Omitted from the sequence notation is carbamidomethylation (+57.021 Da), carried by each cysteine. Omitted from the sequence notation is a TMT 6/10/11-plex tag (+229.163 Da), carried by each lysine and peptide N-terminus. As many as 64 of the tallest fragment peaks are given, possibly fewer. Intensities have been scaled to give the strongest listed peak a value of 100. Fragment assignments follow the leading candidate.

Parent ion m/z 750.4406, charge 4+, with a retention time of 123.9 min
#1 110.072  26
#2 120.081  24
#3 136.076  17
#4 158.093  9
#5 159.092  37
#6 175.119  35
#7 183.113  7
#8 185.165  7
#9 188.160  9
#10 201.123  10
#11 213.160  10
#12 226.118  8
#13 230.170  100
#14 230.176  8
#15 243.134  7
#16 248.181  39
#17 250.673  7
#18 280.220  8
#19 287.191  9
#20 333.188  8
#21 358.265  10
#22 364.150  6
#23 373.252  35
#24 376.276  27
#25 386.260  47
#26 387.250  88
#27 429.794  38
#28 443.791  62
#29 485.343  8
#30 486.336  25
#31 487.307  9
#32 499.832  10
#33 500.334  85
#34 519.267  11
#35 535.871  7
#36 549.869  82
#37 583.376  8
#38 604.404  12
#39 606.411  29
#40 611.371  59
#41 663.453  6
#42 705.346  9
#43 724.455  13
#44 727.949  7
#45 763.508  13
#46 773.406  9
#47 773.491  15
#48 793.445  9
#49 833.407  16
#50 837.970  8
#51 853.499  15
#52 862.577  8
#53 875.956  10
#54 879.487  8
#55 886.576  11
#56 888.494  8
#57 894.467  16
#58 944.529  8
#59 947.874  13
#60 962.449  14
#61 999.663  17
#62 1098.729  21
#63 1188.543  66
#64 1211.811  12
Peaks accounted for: y1 = 175.119 | y3 = 333.188 | y4 = 519.267 | y5 = 705.346 | y6 = 833.407 | y7 = 962.449 | y9 = 1188.543 | y10++ = 773.406 | y12++ = 894.467 | b3 = 773.491 | b3++ = 387.250 | b4 = 886.576 | b4++ = 443.791 | b5 = 999.663 | b5++ = 500.334 | b6 = 1098.729 | b6++ = 549.869 | b7 = 1211.811 | b7++ = 606.411 | b10+++ = 604.404 | y1-NH3 = 158.093 | internal LV-CO = 185.165 | internal LV = 213.160 | internal EI = 243.134 | internal EK = 487.307 | W immonium = 159.092 | intact tag = 230.170
Proposed sequence: KGEILVIIEKPEEQWWSAR
Estimated confidence: 99%
Modifications: only the fixed ones; Elemental formula: C131[13C]12H227N30[15N]3O36; Mass error: +2.4 ppm; Matched intensity: 58%; Bond coverage: 13 of 18; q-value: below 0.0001

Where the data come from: The sample comes from Homo sapiens. Human cells were infected with SARS-CoV-2 and their proteome and translatome were profiled at 2, 6, 10 and 24 hours after infection. Samples were multiplexed with TMT labelling, with a bridge channel of control sample, and the pooled multiplex was fractionated by high-pH reversed-phase chromatography. Protease used: trypsin. MS instrument: Q Exactive HF | fragmentation: HCD.